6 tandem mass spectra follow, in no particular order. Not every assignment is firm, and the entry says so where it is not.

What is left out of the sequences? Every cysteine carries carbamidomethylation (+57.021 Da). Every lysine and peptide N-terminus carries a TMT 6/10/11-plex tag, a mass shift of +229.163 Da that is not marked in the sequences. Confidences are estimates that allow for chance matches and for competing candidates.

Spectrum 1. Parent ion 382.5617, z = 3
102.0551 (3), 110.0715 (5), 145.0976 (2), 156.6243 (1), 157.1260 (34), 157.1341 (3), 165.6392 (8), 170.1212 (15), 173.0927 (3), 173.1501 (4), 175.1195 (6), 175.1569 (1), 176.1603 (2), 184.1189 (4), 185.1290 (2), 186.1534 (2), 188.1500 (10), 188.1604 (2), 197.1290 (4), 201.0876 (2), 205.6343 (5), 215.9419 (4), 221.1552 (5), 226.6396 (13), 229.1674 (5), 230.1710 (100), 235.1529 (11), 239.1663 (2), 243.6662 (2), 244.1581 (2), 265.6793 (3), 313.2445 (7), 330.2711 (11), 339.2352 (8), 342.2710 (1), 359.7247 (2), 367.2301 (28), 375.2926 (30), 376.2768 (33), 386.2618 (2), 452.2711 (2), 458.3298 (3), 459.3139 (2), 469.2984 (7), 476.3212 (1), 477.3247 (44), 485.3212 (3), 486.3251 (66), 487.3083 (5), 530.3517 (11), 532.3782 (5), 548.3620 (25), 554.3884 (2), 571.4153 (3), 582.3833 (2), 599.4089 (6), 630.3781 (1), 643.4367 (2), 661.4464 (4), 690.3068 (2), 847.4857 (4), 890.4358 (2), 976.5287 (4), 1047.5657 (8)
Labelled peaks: none made
First choice: no confident match
Measured neutral mass: 1144.663 Da

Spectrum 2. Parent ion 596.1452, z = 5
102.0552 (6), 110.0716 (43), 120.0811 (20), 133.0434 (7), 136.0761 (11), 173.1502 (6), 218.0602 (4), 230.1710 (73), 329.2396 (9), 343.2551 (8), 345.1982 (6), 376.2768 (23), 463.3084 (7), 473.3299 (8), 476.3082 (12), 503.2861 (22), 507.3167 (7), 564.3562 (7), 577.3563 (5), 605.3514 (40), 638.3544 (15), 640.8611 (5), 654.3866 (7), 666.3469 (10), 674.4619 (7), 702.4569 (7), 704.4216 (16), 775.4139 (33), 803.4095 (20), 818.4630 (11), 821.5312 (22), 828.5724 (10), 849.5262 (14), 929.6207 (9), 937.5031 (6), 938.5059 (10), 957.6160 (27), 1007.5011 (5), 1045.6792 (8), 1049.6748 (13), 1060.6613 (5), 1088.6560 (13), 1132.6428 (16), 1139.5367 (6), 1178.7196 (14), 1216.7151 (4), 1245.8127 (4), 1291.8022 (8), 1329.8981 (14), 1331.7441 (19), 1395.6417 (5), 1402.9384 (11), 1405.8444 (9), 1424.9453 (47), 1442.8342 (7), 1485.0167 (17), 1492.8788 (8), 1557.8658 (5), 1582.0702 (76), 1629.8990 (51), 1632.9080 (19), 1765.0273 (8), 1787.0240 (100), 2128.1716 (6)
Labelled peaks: {"110.0716": "Imm-H", "120.0811": "Imm-F", "133.0434": "Imm-C(cam)", "136.0761": "Imm-Y", "230.1710": "tag ion", "343.2551": "b1", "376.2768": "y1", "473.3299": "y2", "503.2861": "b2", "638.3544": "a3", "666.3469": "b3", "775.4139": "a4", "803.4095": "b4", "1007.5011": "b6", "1395.6417": "b9", "1485.0167": "y7", "1582.0702": "y8"}
First choice: LCYHFGCLDPPLKKSPK
P(correct): 98%
Modifications: only the fixed ones; Matched intensity: 38%; Bonds covered: 9 of 16; Measured neutral mass: 2975.690 Da

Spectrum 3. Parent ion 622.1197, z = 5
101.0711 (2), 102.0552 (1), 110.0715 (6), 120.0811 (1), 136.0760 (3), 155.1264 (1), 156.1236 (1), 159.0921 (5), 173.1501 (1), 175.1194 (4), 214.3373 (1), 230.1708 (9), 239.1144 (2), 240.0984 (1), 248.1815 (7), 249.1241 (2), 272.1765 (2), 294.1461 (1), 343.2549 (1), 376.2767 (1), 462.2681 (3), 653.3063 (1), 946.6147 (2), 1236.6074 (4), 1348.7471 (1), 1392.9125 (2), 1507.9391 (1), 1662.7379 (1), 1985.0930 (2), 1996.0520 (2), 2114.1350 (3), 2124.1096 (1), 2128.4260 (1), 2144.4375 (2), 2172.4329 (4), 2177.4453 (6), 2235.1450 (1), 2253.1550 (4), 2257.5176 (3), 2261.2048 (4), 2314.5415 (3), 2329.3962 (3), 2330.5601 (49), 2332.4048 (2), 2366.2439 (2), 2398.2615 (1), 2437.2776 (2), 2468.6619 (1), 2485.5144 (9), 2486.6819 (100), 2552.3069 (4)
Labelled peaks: none made
First choice: no reliable match
Measured neutral mass: 3105.562 Da

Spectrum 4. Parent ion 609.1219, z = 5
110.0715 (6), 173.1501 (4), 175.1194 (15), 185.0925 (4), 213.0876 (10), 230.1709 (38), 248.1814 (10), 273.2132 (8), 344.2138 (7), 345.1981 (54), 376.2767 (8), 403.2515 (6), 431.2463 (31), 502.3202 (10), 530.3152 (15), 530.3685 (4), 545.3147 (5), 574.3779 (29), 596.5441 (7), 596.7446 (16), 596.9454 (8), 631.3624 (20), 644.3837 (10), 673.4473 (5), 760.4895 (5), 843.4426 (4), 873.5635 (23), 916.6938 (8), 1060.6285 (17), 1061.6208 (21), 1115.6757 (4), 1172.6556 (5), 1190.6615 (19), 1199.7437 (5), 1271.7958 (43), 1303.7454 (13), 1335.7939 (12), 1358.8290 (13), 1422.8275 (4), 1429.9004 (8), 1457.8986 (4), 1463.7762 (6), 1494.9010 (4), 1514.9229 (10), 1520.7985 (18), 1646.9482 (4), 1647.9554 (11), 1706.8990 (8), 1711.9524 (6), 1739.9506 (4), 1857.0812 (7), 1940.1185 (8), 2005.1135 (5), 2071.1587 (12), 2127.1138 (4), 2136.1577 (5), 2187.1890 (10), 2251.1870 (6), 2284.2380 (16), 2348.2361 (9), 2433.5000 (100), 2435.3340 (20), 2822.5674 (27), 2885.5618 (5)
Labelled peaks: {"110.0715": "Imm-H", "175.1194": "y1", "230.1709": "tag ion", "344.2138": "b1", "403.2515": "a2", "431.2463": "b2", "502.3202": "a3", "530.3152": "b3", "631.3624": "b4", "843.4426": "b6", "1857.0812": "y12-CH4SO"}
First choice: NSVTPDM[Oxidation]MEEM[Oxidation]YKKAHAAIR
P(correct): 35%
Also possible: NSVTPDMM[Oxidation]EEM[Oxidation]YKKAHAAIR, 30%; NSVTPDM[Oxidation]M[Oxidation]EEMYKKAHAAIR, 25%
The peaks do not settle the modification site.
Measured neutral mass: 3040.573 Da

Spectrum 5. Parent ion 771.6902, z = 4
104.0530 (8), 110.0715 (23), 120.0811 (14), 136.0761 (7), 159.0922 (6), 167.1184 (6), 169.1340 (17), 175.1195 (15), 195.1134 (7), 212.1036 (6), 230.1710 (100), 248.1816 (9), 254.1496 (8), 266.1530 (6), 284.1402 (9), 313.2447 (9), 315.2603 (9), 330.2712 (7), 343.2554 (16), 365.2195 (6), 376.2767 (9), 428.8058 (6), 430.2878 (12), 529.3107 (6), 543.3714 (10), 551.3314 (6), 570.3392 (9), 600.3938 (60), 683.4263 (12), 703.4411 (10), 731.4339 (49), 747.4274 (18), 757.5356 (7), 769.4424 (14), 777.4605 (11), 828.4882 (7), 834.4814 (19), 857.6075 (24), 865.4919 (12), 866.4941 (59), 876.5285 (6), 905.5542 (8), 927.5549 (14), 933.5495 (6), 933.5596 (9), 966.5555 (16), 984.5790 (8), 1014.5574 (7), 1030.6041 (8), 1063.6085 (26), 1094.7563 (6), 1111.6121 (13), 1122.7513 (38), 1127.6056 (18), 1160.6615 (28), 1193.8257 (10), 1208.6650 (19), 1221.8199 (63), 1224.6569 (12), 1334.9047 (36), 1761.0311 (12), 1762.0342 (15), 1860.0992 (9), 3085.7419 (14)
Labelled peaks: {"104.0530": "Imm-M", "110.0715": "Imm-H", "159.0922": "Imm-W", "175.1195": "y1", "230.1710": "tag ion", "254.1496": "internal PVG", "315.2603": "a1", "343.2554": "b1", "430.2878": "b2", "543.3714": "b3", "570.3392": "y5-CH4SO", "600.3938": "b4", "683.4263": "y6-CH4SO", "703.4411": "a5", "731.4339": "b5", "747.4274": "y6", "777.4605": "internal PNAHK", "828.4882": "b6", "876.5285": "internal PNAHKV", "927.5549": "b7", "966.5555": "y8-CH4SO", "984.5790": "b8", "1063.6085": "y9-CH4SO", "1127.6056": "y9", "1160.6615": "b18-NH3^2", "1224.6569": "y10", "1761.0311": "b13", "1762.0342": "b13 isotope", "1860.0992": "b14"}
First choice: ISLGMPVGPNAHKVPPPWLIAM[Oxidation]QR
P(correct): 99%
Modifications: oxidation on M22; Matched intensity: 52%; Bonds covered: 13 of 23; Measured neutral mass: 3082.732 Da

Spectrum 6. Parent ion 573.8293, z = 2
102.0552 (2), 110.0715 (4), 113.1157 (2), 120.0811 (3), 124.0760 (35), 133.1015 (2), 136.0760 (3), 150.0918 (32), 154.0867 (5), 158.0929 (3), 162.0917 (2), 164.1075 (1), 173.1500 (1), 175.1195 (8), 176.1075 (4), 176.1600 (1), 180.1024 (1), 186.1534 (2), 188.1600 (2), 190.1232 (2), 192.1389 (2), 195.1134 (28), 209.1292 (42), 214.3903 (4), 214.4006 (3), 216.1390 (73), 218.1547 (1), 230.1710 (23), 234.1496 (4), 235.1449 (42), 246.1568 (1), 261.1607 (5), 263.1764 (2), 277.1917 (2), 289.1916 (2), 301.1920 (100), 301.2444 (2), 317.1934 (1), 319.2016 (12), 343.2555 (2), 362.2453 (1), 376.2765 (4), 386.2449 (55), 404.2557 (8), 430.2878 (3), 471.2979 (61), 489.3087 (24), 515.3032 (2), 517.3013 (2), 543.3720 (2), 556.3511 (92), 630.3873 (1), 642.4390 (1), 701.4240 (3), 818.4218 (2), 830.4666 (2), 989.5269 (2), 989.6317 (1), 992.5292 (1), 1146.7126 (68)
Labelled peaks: {"102.0552": "Imm-E", "158.0929": "y1-NH3", "175.1195": "y1", "230.1710": "tag ion", "246.1568": "y2", "301.2444": "a1", "317.1934": "y3", "489.3087": "a3", "517.3013": "b3", "630.3873": "b4", "701.4240": "b5", "818.4218": "y8", "830.4666": "b6"}
First choice: VGMLAEAAR
P(correct): 90%
Modifications: only the fixed ones; Matched intensity: 9%; Bonds covered: 7 of 8; Measured neutral mass: 1145.644 Da

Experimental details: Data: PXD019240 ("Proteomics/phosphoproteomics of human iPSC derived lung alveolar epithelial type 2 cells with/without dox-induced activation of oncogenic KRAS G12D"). The origin of the sample is Homo sapiens. Protein cleavage by trypsin. The mass spectrometer was Q Exactive HF-X. The software merged each recognised isotope cluster into one peak at charge 1.